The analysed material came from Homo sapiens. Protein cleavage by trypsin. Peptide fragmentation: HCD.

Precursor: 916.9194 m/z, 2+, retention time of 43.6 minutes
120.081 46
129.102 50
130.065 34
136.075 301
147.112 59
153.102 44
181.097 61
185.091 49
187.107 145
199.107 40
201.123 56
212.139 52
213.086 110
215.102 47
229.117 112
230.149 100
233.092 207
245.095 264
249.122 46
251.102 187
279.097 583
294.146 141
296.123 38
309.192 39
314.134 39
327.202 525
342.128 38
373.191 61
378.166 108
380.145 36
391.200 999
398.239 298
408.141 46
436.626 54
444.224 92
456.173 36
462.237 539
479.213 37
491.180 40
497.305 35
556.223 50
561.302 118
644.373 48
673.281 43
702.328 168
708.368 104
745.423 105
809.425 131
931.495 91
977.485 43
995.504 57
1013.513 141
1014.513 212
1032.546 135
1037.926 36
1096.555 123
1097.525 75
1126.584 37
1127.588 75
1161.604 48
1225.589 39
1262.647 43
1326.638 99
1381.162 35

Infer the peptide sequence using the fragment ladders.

At charge 2+, a precursor m/z of 916.9194 gives a neutral mass of 1831.824 Da.

y ladder, starting at 19.018 for water plus a proton, read from the C-terminus:
y1 147.112: +128.094 = K
y2 294.146: +147.034 = M(+15.99)
y3 391.200: +97.054 = P
y4 462.237: +71.037 = A
y5 561.302: +99.065 = V
y6 708.368: +147.066 = F
y7 809.425: +101.057 = T
y8 995.504: +186.079 = W
y9 1096.555: +101.051 = T
y10 1225.589: +129.034 = E
y11 1326.638: +101.049 = T
Last y ion to MH+: 506.19 = a gap (residues unknown)

Starting from a proton (1.007), the b series reads from the N-terminus:
b2 279.097: +278.090 = a gap, perhaps D + Y, or F + M, or M + M(+15.99)
b3 378.166: +99.069 = V

Across the two ladders, b 378.166 to the complement of y 1326.638: 129.03 = E

That gives <278.090>VETETWTFVAPM[Oxidation]K; these steps do not settle the rest.

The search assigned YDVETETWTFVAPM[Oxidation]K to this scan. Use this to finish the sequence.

278.090 Da is YD, whose residues add up to 278.090.
Total: 1831.834 Da calculated, 1831.824 Da from the precursor.

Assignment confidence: 99%
Fragment annotation: 147.11 y1 +K; 294.15 y2 +M[Oxidation]; 391.20 y3 +P; 462.24 y4 +A; 561.30 y5 +V; 708.37 y6 +F; 809.43 y7 +T; 995.50 y8 +W; 1096.56 y9 +T; 1225.59 y10 +E; 1326.64 y11 +T; 279.10 b2 +YD; 378.17 b3 +V; 129.10 y1-H2O; 230.15 y2-CH4SO; 327.20 y3-CH4SO; 373.19 y3-H2O; 398.24 y4-CH4SO; 444.22 y4-H2O; 497.31 y5-CH4SO; 644.37 y6-CH4SO; 745.42 y7-CH4SO; 931.50 y8-CH4SO; 977.49 y8-H2O; 1032.55 y9-CH4SO; 251.10 a2; 187.11 internal-DV-CO; 201.12 internal-VE-CO; 215.10 internal-DV; 229.12 internal-VE; 245.10 internal-PM[Oxidation]; 249.12 internal-TF; 120.08 imm. F; 136.08 imm. Y